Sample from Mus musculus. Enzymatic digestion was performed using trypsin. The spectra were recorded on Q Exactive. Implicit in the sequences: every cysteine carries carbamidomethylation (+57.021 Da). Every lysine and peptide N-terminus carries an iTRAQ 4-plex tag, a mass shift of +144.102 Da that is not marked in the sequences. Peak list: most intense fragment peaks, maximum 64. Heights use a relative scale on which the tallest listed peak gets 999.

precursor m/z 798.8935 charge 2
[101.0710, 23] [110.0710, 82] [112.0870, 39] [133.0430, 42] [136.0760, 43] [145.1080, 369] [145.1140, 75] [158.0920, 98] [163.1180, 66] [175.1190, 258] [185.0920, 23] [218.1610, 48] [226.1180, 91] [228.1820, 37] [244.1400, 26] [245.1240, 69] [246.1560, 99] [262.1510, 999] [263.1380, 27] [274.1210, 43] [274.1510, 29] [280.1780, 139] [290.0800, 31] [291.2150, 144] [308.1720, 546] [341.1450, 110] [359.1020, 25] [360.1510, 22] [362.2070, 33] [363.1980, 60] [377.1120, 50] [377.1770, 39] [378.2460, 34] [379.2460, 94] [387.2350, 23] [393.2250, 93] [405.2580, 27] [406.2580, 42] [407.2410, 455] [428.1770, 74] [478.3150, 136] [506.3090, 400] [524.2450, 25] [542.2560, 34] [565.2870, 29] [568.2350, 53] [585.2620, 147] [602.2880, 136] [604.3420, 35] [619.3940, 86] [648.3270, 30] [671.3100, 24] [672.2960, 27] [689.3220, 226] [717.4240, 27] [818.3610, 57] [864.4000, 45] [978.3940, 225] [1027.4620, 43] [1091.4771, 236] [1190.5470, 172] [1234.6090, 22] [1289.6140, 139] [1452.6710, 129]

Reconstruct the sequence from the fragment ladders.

The precursor, m/z 798.8935 with charge state 2+, has neutral mass 1595.772 Da.

The y series is read from the C-terminus and starts from water plus a proton (19.018):
y1 175.1190: +156.1012 = R
y2 262.1510: +87.0320 = S
y3 377.1770: +115.0260 = D
y5 602.2880: +225.1110 = perhaps P + Q (order unknown)
y6 689.3220: +87.0340 = S
y7 818.3610: +129.0390 = E
y8 978.3940: +160.0330 = C(+57.02)
y9 1091.4771: +113.0831 = L/I
y10 1190.5470: +99.0699 = V
y11 1289.6140: +99.0670 = V
Remaining mass between the last y ion and MH+: 307.17 = Y with the terminal +144.10

b ladder, read from the N-terminal end, beginning with a proton (1.007):
b1 308.1720: +307.1647 = Y with the terminal +144.10
b2 407.2410: +99.0690 = V
b3 506.3090: +99.0680 = V
b4 619.3940: +113.0850 = L/I

Partial sequence: YVVLCES[225.1110]DSR. Leu and Ile weigh the same, so both are written L.

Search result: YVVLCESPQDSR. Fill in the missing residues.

225.1110 Da is PQ, whose residues add up to 225.111.
Peptide mass: 1595.774 Da (calculated).

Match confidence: 99%
Peak identities:
- 175.1190: y1+
- 262.1510: y2+
- 377.1770: y3+
- 602.2880: y5+
- 689.3220: y6+
- 818.3610: y7+
- 978.3940: y8+
- 1091.4771: y9+
- 1190.5470: y10+
- 1289.6140: y11+
- 308.1720: b1+
- 407.2410: b2+
- 506.3090: b3+
- 619.3940: b4+
- 158.0920: y1-NH3+
- 244.1400: y2-H2O+
- 245.1240: y2-NH3+
- 360.1510: y3-NH3+
- 585.2620: y5-NH3+
- 671.3100: y6-H2O+
- 672.2960: y6-NH3+
- 280.1780: a1+
- 379.2460: a2+
- 478.3150: a3+
- 185.0920: internal-SP
- 226.1180: internal-PQ
- 274.1210: internal-LC
- 290.0800: internal-CE
- 341.1450: internal-PQD
- 359.1020: internal-CES-H2O
- 377.1120: internal-CES
- 428.1770: internal-SPQD
- 101.0710: imm Q
- 112.0870: imm R-NH3
- 133.0430: imm C(cam)
- 136.0760: imm Y
- 145.1080: whole tag